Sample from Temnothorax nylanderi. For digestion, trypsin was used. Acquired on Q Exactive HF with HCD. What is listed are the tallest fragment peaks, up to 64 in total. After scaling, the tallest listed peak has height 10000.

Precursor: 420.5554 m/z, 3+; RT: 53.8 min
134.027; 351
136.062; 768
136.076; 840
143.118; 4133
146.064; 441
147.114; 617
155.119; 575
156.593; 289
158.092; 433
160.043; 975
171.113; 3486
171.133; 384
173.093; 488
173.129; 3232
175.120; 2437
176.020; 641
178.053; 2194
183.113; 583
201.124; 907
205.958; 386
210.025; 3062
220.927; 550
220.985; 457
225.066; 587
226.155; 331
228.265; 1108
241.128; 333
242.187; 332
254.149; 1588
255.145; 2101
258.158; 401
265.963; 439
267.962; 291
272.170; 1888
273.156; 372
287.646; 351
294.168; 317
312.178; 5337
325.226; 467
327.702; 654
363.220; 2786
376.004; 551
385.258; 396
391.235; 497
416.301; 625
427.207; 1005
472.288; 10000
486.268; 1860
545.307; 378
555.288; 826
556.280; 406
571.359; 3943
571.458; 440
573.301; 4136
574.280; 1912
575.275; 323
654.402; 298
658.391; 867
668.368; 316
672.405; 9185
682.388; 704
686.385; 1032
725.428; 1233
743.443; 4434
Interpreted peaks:
  175.120 y1
  312.178 y2
  156.593 y2++
  427.207 y3
  574.280 y4
  258.158 b2
  486.268 b4
  573.301 b5
  686.385 b6
  158.092 y1-NH3
  294.168 y2-H2O
  241.128 b2-NH3
  555.288 b5-H2O
  556.280 b5-NH3
  668.368 b6-H2O
  545.307 a5
  658.391 a6
Suggested sequence: TRIDSLFDHR, 0.99
PTMs: none; Calculated monoisotopic mass: 1258.6418 Da; Error: +2.0 ppm; Cleavages seen: 7 of 9; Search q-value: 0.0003; Measured neutral mass: 1258.644 Da; Order taken from the database: T1-R2, I3-D4